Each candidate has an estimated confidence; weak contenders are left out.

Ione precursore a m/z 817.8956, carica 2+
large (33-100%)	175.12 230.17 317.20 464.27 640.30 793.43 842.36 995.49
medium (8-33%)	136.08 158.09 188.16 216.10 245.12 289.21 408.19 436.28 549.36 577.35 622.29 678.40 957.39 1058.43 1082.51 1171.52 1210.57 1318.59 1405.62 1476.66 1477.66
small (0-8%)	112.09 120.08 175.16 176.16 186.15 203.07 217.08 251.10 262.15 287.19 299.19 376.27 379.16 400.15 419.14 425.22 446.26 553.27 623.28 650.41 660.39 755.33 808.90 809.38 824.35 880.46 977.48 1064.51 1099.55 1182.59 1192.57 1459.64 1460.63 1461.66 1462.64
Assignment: (tmt)-SFLTDSDSQYSR - secure, 99%
Elemental formula: C67[13C]4H108N17[15N]O26; Calculated mass: 1633.7787 Da; Mass error: -1.2 ppm; Backbone bonds with an ion: 11 of 11; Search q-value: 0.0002; Protein match: TAF5-like RNA polymerase II p300/CBP-associated factor-associated factor 65 kDa subunit 5L (Taf5l, Q91WQ5); Location: 79-90; Taxon: Mus musculus; Observed mass: 1633.777 Da; Residues whose order the peaks leave open: none
Annotated peaks: immonium R-NH3 112.09, immonium F 120.08, immonium Y 136.08, y1-NH3 158.09, y1 175.12, internal DS 203.07, internal SQ 216.10, internal TD 217.08, cleaved tag 230.17, y2-NH3 245.12, internal YS 251.10, y2 262.15, a1 289.21, b1 317.20, internal SQY 379.16, y3-NH3 408.19, internal TDSD 419.14, y3 425.22, a2 436.28, b2-H2O 446.26, b2 464.27, a3 549.36, y4 553.27, b3 577.35, y5-H2O 622.29, y5 640.30, a4 650.41, b4-H2O 660.39, b4 678.40, y6 755.33, b5 793.43, parent-H2O^2 808.90, parent-NH3^2 809.38, y7-H2O 824.35, y7 842.36, b6 880.46, y8 957.39, b7-H2O 977.48, b7 995.49, y9 1058.43, b8-H2O 1064.51, b8 1082.51, y10 1171.52, b9-H2O 1192.57, b9 1210.57, y11 1318.59

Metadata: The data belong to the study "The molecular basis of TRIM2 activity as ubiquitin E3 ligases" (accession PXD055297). The study covers Homo sapiens and Mus musculus. The sample: method: TMT isobaric labelling, high pH reversed-phase fractionation, nanoLC-MS/MS DDA; fraction: fraction 10. Peptides were generated by digestion with trypsin. Fragmentation = HCD.